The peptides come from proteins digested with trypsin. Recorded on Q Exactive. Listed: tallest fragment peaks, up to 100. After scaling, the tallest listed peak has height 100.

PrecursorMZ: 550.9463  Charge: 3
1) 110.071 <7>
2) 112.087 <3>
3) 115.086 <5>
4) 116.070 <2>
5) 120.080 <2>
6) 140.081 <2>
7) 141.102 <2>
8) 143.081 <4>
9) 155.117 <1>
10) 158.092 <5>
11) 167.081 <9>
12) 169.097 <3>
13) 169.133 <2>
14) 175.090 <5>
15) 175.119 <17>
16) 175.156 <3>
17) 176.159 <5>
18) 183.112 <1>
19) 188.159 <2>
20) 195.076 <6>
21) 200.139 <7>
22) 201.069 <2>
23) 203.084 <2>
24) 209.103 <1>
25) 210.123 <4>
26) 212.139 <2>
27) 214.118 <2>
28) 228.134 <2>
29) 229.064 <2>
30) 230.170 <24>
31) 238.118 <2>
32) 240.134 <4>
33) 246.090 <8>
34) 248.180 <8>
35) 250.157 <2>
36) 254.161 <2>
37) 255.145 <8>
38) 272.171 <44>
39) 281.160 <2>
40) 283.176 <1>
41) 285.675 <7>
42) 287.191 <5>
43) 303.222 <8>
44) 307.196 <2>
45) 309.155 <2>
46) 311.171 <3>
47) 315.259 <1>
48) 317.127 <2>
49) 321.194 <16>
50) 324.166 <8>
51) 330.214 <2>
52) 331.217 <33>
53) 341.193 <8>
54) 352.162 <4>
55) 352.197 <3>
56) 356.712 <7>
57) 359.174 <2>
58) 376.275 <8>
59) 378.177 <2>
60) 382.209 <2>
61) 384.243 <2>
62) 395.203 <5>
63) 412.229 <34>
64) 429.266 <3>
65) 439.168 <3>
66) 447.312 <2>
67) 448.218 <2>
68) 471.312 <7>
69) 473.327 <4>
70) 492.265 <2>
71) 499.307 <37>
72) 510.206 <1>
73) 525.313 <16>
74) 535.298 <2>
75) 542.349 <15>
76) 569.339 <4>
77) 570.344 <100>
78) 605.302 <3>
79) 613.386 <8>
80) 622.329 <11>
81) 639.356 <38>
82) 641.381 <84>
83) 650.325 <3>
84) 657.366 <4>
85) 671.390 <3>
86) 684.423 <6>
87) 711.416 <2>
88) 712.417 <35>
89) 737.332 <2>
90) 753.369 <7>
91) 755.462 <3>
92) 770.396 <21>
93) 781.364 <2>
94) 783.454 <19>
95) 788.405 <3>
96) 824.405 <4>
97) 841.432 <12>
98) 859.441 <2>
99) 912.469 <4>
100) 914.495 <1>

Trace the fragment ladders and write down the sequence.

Neutral precursor mass: 1649.817 Da, from m/z 550.9463 at charge 3+.

From the C-terminus, the y series, with water plus one proton (19.018) as its origin:
y1 175.119: +156.101 = R
y2 272.171: +97.052 = P
y3 439.168: +166.997 = S(+79.97)
y4 510.206: +71.038 = A
y6 737.332: +227.126 = possibly A + R, or L/I + N, or Q + V
Last y ion to MH+: 913.49 = an unresolved gap

b-ion ladder, read starting at the N-terminus, from a single proton (1.007):
b1 331.217: +330.210 = T with the terminal +229.16
b3 499.307: +168.090 = possibly A + P
b4 570.344: +71.037 = A
b5 641.381: +71.037 = A
b6 712.417: +71.036 = A
b7 783.454: +71.037 = A
b8 914.495: +131.041 = M

The steps fix [TMT6plex]-T(168.090 Da)AAAAM(227.126 Da)AS[Phospho]PR, where a mass stands for residues that they leave open.

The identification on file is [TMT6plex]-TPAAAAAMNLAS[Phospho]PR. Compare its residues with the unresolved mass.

- PA: calculated 168.090, observed 168.090
- NL: calculated 227.127, observed 227.126
Its calculated mass is 1649.816 Da, and the precursor gives 1649.817.

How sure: secure, 99%
Explained peaks:
- 175.119: y1
- 272.171: y2
- 439.168: y3
- 510.206: y4
- 737.332: y6
- 331.217: b1
- 499.307: b3
- 570.344: b4
- 641.381: b5
- 712.417: b6
- 783.454: b7
- 914.495: b8
- 158.092: y1-17
- 254.161: y2-18
- 255.145: y2-17
- 341.193: y3-98
- 412.229: y4-98
- 525.313: y5-98
- 639.356: y6-98
- 770.396: y7-98
- 841.432: y8-98
- 912.469: y9-98
- 303.222: a1
- 471.312: a3
- 542.349: a4
- 613.386: a5
- 684.423: a6
- 755.462: a7
- 115.086: int. AA-28
- 141.102: int. PA-28
- 143.081: int. AA
- 169.097: int. PA
- 175.090: int. AM-28
- 200.139: int. NL-28
- 203.084: int. AM
- 214.118: int. AAA
- 228.134: int. NL
- 240.134: int. PAA
- 246.090: int. MN
- 311.171: int. PAAA
- 317.127: int. AMN
- 359.174: int. MNL
- 382.209: int. PAAAA
- 112.087: imm R-17
- 230.170: tag ion